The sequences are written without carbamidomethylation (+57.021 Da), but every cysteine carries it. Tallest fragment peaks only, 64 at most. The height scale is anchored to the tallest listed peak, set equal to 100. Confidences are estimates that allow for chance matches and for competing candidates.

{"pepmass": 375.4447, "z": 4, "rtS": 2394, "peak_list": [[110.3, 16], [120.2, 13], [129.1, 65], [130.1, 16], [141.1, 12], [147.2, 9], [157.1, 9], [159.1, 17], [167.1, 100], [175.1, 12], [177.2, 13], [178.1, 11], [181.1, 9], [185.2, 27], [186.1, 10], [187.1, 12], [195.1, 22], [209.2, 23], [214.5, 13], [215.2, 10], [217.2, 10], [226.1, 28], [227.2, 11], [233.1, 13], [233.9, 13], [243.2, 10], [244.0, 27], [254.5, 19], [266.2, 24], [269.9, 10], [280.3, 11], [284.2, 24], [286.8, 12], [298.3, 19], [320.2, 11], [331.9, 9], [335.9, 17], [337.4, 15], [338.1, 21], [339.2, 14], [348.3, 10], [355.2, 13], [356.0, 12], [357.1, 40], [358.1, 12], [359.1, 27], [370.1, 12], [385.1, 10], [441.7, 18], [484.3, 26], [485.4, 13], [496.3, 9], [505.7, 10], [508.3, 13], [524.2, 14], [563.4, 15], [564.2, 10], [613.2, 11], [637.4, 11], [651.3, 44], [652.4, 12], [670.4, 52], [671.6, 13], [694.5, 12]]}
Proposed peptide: EMLDKLVGEEAHK (confidence 99%)
Modifications: none
Elemental formula: C64H107N17O22S
Calculated monoisotopic mass: 1497.7497 Da
Precursor error: -0.0 ppm
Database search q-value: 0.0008
Source protein: Triosephosphate isomerase (tpiA, A0A1S1P1P8)
Position in protein: 195-207
Peak labels: 110.3: imm H, 129.1: y1-H2O, 147.2: y1, 233.1: a2, 284.2: y2, 335.9: y6++, 355.2: y3, 441.7: y8++, 484.3: y4, 505.7: y9++, 508.3: b9++, 563.4: y10++, 613.2: y5, 670.4: y6

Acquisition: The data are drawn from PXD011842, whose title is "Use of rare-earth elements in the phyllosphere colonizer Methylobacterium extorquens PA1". This one is from Methylorubrum extorquens PA1. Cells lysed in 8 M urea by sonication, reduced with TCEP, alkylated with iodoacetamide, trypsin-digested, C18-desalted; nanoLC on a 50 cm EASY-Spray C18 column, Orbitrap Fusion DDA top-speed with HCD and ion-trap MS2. Experimental condition: strain: PA1; material: bacterial cells. The digestion used trypsin. The spectra come from Orbitrap Fusion, and fragmentation was by HCD. Expect fragment mass errors of up to 0.5 m/z.